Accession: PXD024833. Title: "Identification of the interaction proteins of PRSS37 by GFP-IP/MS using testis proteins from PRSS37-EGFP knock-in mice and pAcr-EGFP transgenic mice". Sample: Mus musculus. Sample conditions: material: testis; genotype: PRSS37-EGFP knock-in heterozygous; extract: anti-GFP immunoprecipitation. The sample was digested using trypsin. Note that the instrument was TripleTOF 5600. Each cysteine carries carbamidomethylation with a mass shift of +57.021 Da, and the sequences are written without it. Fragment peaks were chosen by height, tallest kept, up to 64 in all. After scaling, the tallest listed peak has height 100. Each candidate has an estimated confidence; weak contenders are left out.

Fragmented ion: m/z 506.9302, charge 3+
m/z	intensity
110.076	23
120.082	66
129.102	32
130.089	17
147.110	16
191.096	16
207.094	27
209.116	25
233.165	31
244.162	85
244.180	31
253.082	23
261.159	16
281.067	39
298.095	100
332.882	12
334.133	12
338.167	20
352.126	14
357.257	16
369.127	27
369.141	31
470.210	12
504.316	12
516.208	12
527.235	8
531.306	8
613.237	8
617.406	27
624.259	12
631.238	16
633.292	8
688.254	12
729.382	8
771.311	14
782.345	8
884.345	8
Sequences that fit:
  CHAFDGTILFLPK (confidence 99%)
PTMs: only the fixed ones
Formula: C71H107N17O18S
Error: -0.9 ppm
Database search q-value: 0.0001
Peak assignments:
mz,ion
298.095,b2
244.162,y2
120.082,imm. F
129.102,y1-H2O
233.165,internal LF-CO
617.406,y5
369.127,b3
261.159,internal LF
631.238,b5
504.316,y4
688.254,b6
516.208,b4